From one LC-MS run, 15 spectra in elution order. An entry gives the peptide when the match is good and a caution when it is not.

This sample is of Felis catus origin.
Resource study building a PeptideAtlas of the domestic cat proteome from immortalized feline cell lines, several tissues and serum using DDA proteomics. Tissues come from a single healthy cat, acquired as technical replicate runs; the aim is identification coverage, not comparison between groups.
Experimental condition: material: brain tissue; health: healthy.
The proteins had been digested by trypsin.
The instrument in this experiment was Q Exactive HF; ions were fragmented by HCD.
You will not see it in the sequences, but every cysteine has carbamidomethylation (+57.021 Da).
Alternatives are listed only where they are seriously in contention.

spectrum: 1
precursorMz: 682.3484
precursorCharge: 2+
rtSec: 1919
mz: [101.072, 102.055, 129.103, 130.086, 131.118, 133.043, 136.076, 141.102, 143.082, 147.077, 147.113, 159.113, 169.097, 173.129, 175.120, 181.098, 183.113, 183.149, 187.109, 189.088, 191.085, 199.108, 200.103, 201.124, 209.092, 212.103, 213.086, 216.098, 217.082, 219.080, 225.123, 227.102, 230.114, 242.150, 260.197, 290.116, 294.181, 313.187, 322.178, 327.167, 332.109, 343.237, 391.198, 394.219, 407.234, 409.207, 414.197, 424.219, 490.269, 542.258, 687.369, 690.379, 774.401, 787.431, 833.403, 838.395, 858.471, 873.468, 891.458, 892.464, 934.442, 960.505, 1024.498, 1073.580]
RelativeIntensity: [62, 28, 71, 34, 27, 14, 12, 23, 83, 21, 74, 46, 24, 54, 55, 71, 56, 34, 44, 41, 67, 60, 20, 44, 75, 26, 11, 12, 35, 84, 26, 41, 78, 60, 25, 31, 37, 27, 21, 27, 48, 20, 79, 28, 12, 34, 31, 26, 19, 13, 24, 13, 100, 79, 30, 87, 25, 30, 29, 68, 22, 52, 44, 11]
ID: EPISVSSEQM[+15.9949]LK
Probability: 99%
Close rivals: n/a
Share of listed intensity explained: 35% | From protein: Carbonic anhydrase (CA2, A0ABI7XXQ5) | Observed mass: 1362.682 Da
Matched peaks:
- 101.072: imm(Q)
- 102.055: a1+
- 129.103: y1-H2O+
- 130.086: y1-NH3+
- 147.113: y1+
- 199.108: a2+
- 209.092: b2-H2O+
- 227.102: b2+
- 260.197: y2+
- 322.178: b3-H2O+
- 343.237: y3-CH4SO+
- 407.234: y3+
- 409.207: b4-H2O+
- 687.369: y6-CH4SO+
- 774.401: y7-CH4SO+
- 838.395: y7+
- 873.468: y8-CH4SO+
- 960.505: y9-CH4SO+
- 1024.498: y9+
- 1073.580: y10-CH4SO+

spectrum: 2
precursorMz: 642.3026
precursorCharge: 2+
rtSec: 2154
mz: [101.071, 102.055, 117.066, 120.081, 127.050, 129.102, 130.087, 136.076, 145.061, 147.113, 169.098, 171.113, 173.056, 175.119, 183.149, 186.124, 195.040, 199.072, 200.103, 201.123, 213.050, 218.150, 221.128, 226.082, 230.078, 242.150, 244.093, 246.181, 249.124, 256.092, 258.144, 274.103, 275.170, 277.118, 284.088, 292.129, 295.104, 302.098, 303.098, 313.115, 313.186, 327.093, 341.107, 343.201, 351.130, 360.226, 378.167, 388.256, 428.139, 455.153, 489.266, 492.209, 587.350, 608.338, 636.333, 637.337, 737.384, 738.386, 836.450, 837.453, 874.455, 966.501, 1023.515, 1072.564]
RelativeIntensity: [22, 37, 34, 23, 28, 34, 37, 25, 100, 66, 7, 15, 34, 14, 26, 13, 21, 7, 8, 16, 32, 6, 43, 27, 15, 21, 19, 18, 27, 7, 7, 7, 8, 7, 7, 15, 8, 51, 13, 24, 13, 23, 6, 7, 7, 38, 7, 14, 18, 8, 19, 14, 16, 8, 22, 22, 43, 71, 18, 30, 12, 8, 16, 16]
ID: ENSMDVYQVAK
Probability: 90%
Close rivals: n/a
Share of listed intensity explained: 23% | From protein: protein-tyrosine-phosphatase (PTPRZ1, A0ABI7W2L8) | Observed mass: 1282.591 Da
Matched peaks:
- 101.071: imm(Q)
- 102.055: a1+
- 129.102: y1-H2O+
- 130.087: y1-NH3+
- 136.076: imm(Y)
- 147.113: y1+
- 201.123: y2-NH3+
- 218.150: y2+
- 226.082: b2-H2O+
- 244.093: b2+
- 313.115: b3-H2O+
- 608.338: y5+

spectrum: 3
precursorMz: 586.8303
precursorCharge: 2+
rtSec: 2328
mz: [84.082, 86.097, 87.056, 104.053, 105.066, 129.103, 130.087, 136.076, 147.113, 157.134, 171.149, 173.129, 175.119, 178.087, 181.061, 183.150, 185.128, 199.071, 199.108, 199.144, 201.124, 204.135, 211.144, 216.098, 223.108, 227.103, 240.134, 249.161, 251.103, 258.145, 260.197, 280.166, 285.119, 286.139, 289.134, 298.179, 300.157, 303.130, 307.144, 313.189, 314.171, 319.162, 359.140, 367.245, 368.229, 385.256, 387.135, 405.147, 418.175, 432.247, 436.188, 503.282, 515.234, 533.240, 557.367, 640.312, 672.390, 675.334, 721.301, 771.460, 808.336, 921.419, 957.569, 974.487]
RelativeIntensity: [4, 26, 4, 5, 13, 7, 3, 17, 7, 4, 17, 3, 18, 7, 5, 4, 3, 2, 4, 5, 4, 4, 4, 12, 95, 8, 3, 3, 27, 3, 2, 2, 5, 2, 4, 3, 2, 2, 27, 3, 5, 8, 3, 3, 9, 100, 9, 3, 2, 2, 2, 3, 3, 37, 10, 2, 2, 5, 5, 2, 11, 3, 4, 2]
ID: SQSVVDPTVLK
Probability: 90%
Close rivals: n/a
Share of listed intensity explained: 15% | From protein: Clavesin-2 (CLVS2, A0ABI7XA57) | Observed mass: 1171.646 Da
Matched peaks:
- 84.082: imm(K-NH3)
- 86.097: imm(L/I)
- 129.103: y1-H2O+
- 130.087: y1-NH3+
- 147.113: y1+
- 199.071: b2-NH3+
- 216.098: b2+
- 260.197: y2+
- 285.119: b3-H2O+
- 303.130: b3+
- 557.367: y5+
- 672.390: y6+
- 771.460: y7+
- 957.569: y9+
Likely also present: SYLSGMPECK [z=2] - b2+ 251.103, y2+ 307.144, y3+ 436.188, y4+ 533.240, y6+ 721.301, y7+ 808.336, y8+ 921.419

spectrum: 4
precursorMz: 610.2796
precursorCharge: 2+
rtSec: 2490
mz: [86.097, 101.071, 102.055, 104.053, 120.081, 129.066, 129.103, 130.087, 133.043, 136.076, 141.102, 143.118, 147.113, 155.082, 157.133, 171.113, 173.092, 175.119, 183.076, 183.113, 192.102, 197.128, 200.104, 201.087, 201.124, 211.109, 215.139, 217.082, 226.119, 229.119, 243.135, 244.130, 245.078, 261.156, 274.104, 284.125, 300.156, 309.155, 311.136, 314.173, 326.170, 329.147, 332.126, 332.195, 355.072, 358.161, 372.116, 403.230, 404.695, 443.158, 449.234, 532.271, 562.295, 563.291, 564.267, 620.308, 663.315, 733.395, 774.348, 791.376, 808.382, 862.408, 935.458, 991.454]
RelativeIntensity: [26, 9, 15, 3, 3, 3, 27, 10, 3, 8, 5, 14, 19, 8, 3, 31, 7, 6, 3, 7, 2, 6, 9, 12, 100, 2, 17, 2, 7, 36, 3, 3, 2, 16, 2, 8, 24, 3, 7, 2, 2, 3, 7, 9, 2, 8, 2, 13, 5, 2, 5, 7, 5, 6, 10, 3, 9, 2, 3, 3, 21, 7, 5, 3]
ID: DLEAQMEAANK
Probability: 99%
Close rivals: n/a
Share of listed intensity explained: 65% | From protein: Myosin heavy chain 10 (MYH10, A0ABI7Z1Y0) | Observed mass: 1218.545 Da
Matched peaks:
- 86.097: imm(L/I)
- 101.071: imm(Q)
- 102.055: imm(E)
- 104.053: imm(M)
- 129.103: y1-H2O+
- 130.087: y1-NH3+
- 147.113: y1+
- 173.092: int(EA-CO)
- 183.076: int(EA-H2O)
- 200.104: int(AQ)
- 201.087: int(EA)
- 201.124: a2+
- 211.109: b2-H2O+
- 215.139: int(LE-CO)
- 229.119: b2+
- 243.135: int(LE)
- 244.130: y2-NH3+
- 261.156: y2+
- 311.136: int(EAQ-H2O)
- 314.173: int(LEA)
- 329.147: int(EAQ)
- 332.126: int(MEA)
- 332.195: y3+
- 358.161: b3+
- 403.230: y4+
- 532.271: y5+
- 663.315: y6+
- 774.348: y7-NH3+
- 791.376: y7+
- 862.408: y8+
- 991.454: y9+

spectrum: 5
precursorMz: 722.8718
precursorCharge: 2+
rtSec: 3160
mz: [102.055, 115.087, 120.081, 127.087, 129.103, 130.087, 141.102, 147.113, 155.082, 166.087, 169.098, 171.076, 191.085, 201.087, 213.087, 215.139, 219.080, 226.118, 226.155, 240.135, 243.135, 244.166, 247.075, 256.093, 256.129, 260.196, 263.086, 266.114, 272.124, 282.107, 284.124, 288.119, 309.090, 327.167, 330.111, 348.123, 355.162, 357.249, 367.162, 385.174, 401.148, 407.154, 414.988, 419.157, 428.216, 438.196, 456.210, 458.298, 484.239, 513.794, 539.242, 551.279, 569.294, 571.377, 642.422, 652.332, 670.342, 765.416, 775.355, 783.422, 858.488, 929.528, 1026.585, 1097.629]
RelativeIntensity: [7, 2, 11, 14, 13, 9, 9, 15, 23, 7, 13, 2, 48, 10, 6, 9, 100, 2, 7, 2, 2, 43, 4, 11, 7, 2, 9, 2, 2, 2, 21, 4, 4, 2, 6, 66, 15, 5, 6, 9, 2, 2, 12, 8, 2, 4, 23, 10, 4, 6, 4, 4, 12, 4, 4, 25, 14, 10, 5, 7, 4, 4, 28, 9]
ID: M[+15.9949]AEAPASEAITLPK
Probability: 99%
Close rivals: n/a
Share of listed intensity explained: 75% | From protein: Microtubule-associated protein (MAP2, A0ABI7YUH5) | Observed mass: 1443.729 Da
Matched peaks:
- 102.055: imm(E)
- 129.103: y1-H2O+
- 130.087: y1-NH3+
- 141.102: int(AP-CO)
- 147.113: y1+
- 155.082: b2-CH4SO+
- 169.098: int(AP)
- 191.085: a2+
- 201.087: int(AE)
- 215.139: int(IT)
- 219.080: b2+
- 226.155: y2-H2O+
- 240.135: int(APA)
- 244.166: y2+
- 256.129: int(PAS)
- 272.124: int(AEA)
- 284.124: b3-CH4SO+
- 288.119: int(ASE)
- 327.167: int(APAS)
- 330.111: b3-H2O+
- 348.123: b3+
- 355.162: b4-CH4SO+
- 357.249: y3+
- 385.174: int(PASE)
- 401.148: b4-H2O+
- 419.157: b4+
- 456.210: int(PASEA)
- 458.298: y4+
- 513.794: y10++
- 569.294: int(PASEAI)
- 571.377: y5+
- 642.422: y6+
- 858.488: y8+
- 929.528: y9+
- 1026.585: y10+
- 1097.629: y11+

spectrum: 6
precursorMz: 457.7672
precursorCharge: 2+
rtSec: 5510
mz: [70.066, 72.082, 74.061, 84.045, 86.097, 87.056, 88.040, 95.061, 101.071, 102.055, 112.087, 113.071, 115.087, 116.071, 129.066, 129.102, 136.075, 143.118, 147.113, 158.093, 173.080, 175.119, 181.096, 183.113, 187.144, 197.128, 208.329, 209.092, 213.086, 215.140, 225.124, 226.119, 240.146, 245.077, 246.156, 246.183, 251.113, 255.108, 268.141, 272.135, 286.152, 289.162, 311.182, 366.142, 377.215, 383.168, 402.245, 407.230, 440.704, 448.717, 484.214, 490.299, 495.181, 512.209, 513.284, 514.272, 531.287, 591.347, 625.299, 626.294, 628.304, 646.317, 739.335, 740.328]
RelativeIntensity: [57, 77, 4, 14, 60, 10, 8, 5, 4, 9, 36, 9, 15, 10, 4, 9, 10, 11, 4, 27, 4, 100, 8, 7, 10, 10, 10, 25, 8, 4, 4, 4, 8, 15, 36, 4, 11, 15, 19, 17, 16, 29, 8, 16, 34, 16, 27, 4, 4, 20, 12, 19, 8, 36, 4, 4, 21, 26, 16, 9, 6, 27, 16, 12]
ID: [-17.0265]-QLVTITTR
Probability: 99%
Close rivals: n/a
Share of listed intensity explained: 39% | From protein: Arf-GAP domain-containing protein (GIT1, A0ABI8ABX5) | Observed mass: 913.520 Da
Matched peaks:
- 72.082: imm(V)
- 74.061: imm(T)
- 84.045: a1+
- 86.097: imm(L/I)
- 101.071: imm(Q)
- 112.087: imm(R-NH3)
- 158.093: y1-NH3+
- 175.119: y1+
- 197.128: a2+
- 225.124: b2+
- 377.215: y3+
- 407.230: b4-H2O+
- 490.299: y4+
- 591.347: y5+

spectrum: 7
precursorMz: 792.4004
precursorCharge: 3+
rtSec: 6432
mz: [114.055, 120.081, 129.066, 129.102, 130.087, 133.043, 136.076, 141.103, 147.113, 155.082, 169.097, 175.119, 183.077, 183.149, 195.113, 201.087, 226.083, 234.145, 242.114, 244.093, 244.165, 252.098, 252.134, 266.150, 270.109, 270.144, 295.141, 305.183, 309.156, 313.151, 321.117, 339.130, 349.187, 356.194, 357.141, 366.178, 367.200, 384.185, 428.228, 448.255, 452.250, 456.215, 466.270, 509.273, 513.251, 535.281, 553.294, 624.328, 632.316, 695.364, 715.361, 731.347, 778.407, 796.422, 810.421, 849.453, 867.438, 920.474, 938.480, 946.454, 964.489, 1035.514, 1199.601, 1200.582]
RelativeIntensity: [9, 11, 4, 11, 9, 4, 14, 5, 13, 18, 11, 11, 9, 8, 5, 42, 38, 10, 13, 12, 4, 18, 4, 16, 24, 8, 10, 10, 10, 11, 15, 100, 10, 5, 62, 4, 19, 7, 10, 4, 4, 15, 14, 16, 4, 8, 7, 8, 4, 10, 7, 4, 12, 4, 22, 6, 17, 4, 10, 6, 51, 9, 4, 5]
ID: [+42.0106]-ASSSVPPATVSAATAAPGPGFGFASK
Probability: 90%
Close rivals: n/a
Share of listed intensity explained: 47% | From protein: Phosphatidylinositol 5-phosphate 4-kinase type-2 gamma (PIP4K2C, A0ABI7Z5Z7) | Observed mass: 2374.179 Da
Matched peaks:
- 114.055: b1+
- 120.081: imm(F)
- 129.102: y1-H2O+
- 130.087: y1-NH3+
- 147.113: y1+
- 183.077: b2-H2O+
- 201.087: b2+
- 234.145: y2+
- 252.134: int(PGP)
- 266.150: int(PPA)
- 270.109: b3-H2O+
- 270.144: int(PAT)
- 305.183: y3+
- 309.156: int(PGPG)
- 357.141: b4-H2O+
- 367.200: int(PPAT)
- 452.250: y4+
- 456.215: b5-H2O+
- 466.270: int(PPATV)
- 509.273: y5+
- 810.421: y8+
- 867.438: y9+
- 964.489: y10+

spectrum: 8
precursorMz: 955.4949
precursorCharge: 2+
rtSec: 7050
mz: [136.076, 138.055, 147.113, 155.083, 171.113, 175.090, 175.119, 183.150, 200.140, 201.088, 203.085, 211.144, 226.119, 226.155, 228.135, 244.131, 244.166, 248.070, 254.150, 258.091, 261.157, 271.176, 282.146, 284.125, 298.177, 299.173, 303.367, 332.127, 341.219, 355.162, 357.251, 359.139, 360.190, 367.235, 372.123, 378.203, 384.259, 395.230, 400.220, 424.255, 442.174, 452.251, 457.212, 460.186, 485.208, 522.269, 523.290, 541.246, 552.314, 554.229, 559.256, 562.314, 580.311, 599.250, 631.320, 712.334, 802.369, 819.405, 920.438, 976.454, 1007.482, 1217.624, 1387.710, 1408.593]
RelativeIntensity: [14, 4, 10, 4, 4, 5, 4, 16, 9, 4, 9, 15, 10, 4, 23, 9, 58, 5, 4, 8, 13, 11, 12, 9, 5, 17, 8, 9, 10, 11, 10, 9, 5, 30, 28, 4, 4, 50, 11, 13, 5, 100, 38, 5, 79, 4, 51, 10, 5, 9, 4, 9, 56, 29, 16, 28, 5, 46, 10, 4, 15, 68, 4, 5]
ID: [-17.0265]-QAVLGAGLPLSTPCTTVNK
Probability: 90%
Close rivals: n/a
Share of listed intensity explained: 53% | From protein: Acetyl-CoA acetyltransferase, mitochondrial (ACAT1, A0ABI7XE45) | Observed mass: 1908.975 Da
Matched peaks:
- 147.113: y1+
- 155.083: a2+
- 171.113: int(AV)
- 183.150: int(LP-CO)
- 211.144: int(LP)
- 244.131: y2-NH3+
- 254.150: a3+
- 258.091: int(PC)
- 261.157: y2+
- 282.146: b3+
- 298.177: int(PLS)
- 299.173: int(LGAG)
- 341.219: int(AVLG)
- 359.139: int(TPC)
- 367.235: a4+
- 378.203: b4-NH3+
- 395.230: b4+
- 424.255: a5+
- 452.251: b5+
- 460.186: int(TPCT)
- 523.290: b6+
- 552.314: a7+
- 559.256: int(PCTTV)
- 580.311: b7+
- 819.405: y7+
- 1007.482: y9+
- 1217.624: y11+

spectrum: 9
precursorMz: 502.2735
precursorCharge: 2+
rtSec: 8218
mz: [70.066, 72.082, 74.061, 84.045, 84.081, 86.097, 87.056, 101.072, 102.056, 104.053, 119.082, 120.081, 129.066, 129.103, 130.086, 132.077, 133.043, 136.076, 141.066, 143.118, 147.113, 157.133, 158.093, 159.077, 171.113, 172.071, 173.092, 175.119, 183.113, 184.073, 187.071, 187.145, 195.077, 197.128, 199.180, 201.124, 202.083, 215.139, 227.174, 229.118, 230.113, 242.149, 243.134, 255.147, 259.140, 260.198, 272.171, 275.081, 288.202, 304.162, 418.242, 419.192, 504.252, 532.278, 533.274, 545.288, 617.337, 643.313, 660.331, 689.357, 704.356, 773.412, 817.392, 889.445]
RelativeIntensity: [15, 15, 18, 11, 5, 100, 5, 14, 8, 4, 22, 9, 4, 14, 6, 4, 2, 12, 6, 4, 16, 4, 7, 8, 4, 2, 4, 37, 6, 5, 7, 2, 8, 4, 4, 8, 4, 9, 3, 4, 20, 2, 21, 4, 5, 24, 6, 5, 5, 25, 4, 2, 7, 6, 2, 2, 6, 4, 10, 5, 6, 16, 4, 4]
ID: SGGLGVDVGSR
Probability: 70%
Close rivals: something unlisted - 30%
Observed mass: 1002.532 Da
Matched peaks:
- 72.082: imm(V)
- 86.097: imm(L/I)
- 158.093: y1-NH3+
- 175.119: y1+
- 184.073: b3-H2O+
- 202.083: b3+
- 418.242: y4+
- 533.274: y5+
- 689.357: y7+

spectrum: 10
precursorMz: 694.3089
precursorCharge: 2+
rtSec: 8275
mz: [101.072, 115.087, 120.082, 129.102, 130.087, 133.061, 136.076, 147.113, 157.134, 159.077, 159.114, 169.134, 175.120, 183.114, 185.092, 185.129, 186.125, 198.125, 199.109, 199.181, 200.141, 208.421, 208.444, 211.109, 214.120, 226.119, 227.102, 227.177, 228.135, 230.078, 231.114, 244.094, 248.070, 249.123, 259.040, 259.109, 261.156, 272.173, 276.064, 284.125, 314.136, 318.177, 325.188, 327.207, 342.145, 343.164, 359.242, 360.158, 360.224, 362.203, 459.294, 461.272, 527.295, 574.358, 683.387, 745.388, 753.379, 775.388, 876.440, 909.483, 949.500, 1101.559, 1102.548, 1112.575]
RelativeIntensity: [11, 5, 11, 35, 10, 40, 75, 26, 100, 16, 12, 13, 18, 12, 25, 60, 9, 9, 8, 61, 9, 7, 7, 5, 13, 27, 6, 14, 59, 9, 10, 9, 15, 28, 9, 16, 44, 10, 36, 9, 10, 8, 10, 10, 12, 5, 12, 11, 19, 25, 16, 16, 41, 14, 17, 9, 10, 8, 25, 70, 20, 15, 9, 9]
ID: DCYPVQETFTK
Probability: 90%
Close rivals: n/a
Share of listed intensity explained: 19% | From protein: Mammalian ependymin-related protein 1 (EPDR1, A0ABI7XCS9) | Observed mass: 1386.603 Da
Matched peaks:
- 101.072: imm(Q)
- 120.082: imm(F)
- 129.102: y1-H2O+
- 130.087: y1-NH3+
- 136.076: imm(Y)
- 147.113: y1+
- 248.070: a2+
- 276.064: b2+
- 753.379: y6+
- 949.500: y8+

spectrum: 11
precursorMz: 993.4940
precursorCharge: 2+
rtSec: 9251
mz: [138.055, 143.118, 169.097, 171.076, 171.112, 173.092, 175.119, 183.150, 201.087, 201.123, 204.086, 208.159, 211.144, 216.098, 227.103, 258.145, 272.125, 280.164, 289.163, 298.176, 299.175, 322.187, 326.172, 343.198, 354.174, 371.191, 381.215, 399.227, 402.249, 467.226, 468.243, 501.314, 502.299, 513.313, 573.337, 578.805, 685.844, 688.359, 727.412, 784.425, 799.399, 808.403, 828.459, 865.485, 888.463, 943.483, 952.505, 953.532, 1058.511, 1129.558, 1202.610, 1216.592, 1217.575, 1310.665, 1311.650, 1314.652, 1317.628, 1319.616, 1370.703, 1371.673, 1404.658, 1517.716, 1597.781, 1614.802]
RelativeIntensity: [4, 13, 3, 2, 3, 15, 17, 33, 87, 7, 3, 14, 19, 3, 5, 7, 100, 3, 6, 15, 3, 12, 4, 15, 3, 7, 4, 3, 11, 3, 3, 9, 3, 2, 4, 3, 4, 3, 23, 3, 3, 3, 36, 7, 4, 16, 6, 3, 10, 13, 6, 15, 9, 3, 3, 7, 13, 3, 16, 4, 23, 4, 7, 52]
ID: AEAVPLSTSADDTPEVLNR with an M+1 precursor
Probability: 90%
Close rivals: n/a
Share of listed intensity explained: 79% | Observed mass: 1984.973 Da (M+1 peak)
Matched peaks:
- 143.118: int(AV-CO)
- 171.112: int(AV)
- 173.092: a2+
- 175.119: y1+
- 183.150: int(PL-CO)
- 201.087: b2+
- 201.123: int(LS)
- 211.144: int(PL)
- 227.103: int(PE)
- 272.125: b3+
- 280.164: int(PLS-H2O)
- 289.163: y2+
- 298.176: int(PLS)
- 326.172: int(PEV)
- 343.198: a4+
- 371.191: b4+
- 399.227: int(PLST)
- 402.249: y3+
- 468.243: b5+
- 501.314: y4+
- 727.412: y6+
- 799.399: y15-NH3++
- 828.459: y7+
- 943.483: y8+
- 1058.511: y9+
- 1129.558: y10+
- 1216.592: y11+
- 1317.628: y12+
- 1404.658: y13+
- 1597.781: y15-NH3+
- 1614.802: y15+

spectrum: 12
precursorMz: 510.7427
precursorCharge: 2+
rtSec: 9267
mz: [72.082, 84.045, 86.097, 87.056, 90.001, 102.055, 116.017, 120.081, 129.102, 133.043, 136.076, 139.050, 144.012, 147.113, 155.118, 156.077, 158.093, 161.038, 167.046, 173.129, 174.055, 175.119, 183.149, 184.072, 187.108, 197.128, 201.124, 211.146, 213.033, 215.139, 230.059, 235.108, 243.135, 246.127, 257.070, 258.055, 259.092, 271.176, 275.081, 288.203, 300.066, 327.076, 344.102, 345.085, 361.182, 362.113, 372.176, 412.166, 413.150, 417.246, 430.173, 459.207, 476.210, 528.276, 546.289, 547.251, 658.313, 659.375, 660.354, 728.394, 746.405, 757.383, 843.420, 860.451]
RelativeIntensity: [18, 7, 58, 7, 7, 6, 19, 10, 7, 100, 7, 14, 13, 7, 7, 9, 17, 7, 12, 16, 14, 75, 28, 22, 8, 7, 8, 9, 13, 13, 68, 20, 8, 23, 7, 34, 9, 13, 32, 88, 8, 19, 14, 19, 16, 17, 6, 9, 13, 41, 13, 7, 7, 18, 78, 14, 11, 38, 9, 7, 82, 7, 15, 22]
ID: CNSLEEIR
Probability: 99%
Close rivals: n/a
Share of listed intensity explained: 65% | From protein: Spectrin alpha, non-erythrocytic 1 (SPTAN1, A0ABI8AFI9) | Observed mass: 1019.471 Da
Matched peaks:
- 84.045: imm(E-H2O)
- 86.097: imm(L/I)
- 87.056: imm(N)
- 102.055: imm(E)
- 133.043: a1+
- 158.093: y1-NH3+
- 173.129: int(SL-CO)
- 175.119: y1+
- 201.124: int(SL)
- 215.139: int(LE-CO)
- 243.135: int(LE)
- 257.070: b2-H2O+
- 258.055: b2-NH3+
- 259.092: int(EE)
- 271.176: y2-NH3+
- 275.081: b2+
- 288.203: y2+
- 344.102: b3-H2O+
- 345.085: b3-NH3+
- 362.113: b3+
- 372.176: int(LEE)
- 417.246: y3+
- 459.207: int(SLEE)
- 528.276: y4-H2O+
- 546.289: y4+
- 659.375: y5+
- 728.394: y6-H2O+
- 746.405: y6+
- 843.420: y7-NH3+
- 860.451: y7+

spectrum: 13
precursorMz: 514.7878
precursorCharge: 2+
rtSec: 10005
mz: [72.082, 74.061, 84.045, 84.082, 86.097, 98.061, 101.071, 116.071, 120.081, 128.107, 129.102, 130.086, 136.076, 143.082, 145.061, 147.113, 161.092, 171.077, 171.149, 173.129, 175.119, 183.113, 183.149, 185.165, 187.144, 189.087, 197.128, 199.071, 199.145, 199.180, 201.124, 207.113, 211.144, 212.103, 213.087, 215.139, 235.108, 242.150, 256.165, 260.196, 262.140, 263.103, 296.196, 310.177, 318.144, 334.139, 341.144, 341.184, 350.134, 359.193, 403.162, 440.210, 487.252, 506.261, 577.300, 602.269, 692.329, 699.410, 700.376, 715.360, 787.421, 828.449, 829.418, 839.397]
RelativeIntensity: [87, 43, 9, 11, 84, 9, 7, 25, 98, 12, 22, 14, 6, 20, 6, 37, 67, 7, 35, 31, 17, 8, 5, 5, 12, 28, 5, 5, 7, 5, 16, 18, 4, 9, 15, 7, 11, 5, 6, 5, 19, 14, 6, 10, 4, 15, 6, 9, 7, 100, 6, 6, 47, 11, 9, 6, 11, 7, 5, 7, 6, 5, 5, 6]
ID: VTLLDPNEK
Probability: 99%
Close rivals: n/a
Share of listed intensity explained: 38% | From protein: NADH-cytochrome b5 reductase (CYB5R1, A0ABI7XJ57) | Observed mass: 1027.561 Da
Matched peaks:
- 72.082: imm(V)
- 74.061: imm(T)
- 84.045: imm(E-H2O)
- 84.082: imm(K-NH3)
- 86.097: imm(L/I)
- 129.102: y1-H2O+
- 130.086: y1-NH3+
- 147.113: y1+
- 173.129: a2+
- 183.113: b2-H2O+
- 201.124: b2+
- 296.196: b3-H2O+
- 341.144: int(PNE)
- 487.252: y4+
- 715.360: y6+
- 828.449: y7+
Likely also present: TSFDAFPDK [z=2] - b2+ 189.087, y2+ 262.140, y3+ 359.193, y4+ 506.261, y5+ 577.300, y6+ 692.329, y7+ 839.397

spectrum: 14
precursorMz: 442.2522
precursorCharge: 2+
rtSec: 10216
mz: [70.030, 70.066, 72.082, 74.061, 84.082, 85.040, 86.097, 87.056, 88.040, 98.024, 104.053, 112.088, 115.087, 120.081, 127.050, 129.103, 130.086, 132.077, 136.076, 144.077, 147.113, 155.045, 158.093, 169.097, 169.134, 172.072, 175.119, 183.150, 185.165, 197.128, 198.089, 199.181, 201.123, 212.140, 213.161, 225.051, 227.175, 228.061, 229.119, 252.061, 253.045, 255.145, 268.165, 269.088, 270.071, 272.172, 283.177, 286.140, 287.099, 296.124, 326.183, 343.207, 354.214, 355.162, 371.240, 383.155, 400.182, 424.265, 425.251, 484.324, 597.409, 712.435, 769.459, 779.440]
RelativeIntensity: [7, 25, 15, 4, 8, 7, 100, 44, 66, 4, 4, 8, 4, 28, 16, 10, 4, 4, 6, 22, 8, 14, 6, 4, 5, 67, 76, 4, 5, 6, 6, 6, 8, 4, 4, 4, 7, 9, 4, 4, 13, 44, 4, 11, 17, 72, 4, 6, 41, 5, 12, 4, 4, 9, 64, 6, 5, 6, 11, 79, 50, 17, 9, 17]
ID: NGDLLVPR
Probability: 99%
Close rivals: n/a
Share of listed intensity explained: 79% | From protein: ATPase H+ transporting accessory protein 1 (ATP6AP1, A0ABI7VTV7) | Observed mass: 882.490 Da
Matched peaks:
- 70.066: imm(P)
- 72.082: imm(V)
- 86.097: imm(L/I)
- 87.056: a1+
- 88.040: imm(D)
- 112.088: imm(R-NH3)
- 144.077: a2+
- 155.045: b2-NH3+
- 158.093: y1-NH3+
- 169.134: int(VP-CO)
- 172.072: b2+
- 175.119: y1+
- 185.165: int(LV-CO)
- 197.128: int(VP)
- 199.181: int(LL-CO)
- 201.123: int(DL-CO)
- 213.161: int(LV)
- 227.175: int(LL)
- 229.119: int(DL)
- 255.145: y2-NH3+
- 269.088: b3-H2O+
- 270.071: b3-NH3+
- 272.172: y2+
- 286.140: int(GDL)
- 287.099: b3+
- 354.214: y3-NH3+
- 371.240: y3+
- 383.155: b4-NH3+
- 400.182: b4+
- 484.324: y4+
- 597.409: y5+
- 712.435: y6+
- 769.459: y7+

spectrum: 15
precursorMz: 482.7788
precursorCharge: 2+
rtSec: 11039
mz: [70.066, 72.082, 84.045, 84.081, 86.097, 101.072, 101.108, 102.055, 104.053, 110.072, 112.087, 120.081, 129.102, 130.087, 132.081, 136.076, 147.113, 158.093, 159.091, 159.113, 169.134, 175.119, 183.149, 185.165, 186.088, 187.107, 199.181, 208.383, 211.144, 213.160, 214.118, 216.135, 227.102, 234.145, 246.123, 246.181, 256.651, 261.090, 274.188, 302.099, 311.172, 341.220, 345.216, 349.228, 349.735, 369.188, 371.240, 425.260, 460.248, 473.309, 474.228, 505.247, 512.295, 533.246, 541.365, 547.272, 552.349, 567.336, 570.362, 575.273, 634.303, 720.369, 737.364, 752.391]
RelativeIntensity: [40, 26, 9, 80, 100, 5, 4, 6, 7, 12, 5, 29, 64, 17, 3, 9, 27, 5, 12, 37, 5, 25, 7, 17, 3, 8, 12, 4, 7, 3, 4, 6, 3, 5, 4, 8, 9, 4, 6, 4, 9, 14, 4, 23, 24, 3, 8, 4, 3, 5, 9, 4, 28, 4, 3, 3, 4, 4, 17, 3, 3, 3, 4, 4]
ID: LVNDKFTK
Probability: 70%
Close rivals: something unlisted - 30%
Observed mass: 963.543 Da
Matched peaks:
- 72.082: imm(V)
- 84.081: imm(K-NH3)
- 86.097: imm(L/I)
- 101.108: imm(K)
- 120.081: imm(F)
- 129.102: y1-H2O+
- 130.087: y1-NH3+
- 147.113: y1+
- 185.165: a2+
- 213.160: b2+
- 752.391: y6+